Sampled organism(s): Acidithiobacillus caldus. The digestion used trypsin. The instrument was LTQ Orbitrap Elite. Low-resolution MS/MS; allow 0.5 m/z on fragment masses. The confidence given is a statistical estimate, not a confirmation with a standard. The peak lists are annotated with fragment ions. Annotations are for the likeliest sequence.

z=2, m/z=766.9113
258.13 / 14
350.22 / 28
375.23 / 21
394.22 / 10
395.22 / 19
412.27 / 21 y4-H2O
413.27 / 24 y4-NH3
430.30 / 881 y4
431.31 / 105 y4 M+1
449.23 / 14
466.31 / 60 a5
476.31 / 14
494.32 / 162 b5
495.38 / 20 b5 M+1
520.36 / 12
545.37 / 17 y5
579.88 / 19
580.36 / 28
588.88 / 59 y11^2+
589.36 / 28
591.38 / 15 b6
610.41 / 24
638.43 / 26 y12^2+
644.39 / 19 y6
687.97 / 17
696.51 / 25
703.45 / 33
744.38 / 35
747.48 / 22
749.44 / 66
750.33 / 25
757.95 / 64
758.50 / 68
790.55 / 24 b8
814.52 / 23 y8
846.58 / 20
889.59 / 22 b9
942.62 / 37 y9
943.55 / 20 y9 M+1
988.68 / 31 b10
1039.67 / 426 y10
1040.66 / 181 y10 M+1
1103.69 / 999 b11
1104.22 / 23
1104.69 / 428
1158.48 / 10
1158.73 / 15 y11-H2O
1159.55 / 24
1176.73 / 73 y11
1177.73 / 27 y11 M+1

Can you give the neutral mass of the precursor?
Taking the proton mass 1.00728 off the m/z and then multiplying by 2 gives 1531.808 Da.

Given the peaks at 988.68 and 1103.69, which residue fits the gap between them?
The spacing of 115.01 matches aspartate (D), whose residue mass is 115.03.

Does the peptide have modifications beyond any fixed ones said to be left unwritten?
Nope.

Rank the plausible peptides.
SAVVHPQAVVDPSAR (confidence 99%)

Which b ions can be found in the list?
b5, b6, b8, b9, b10 and b11.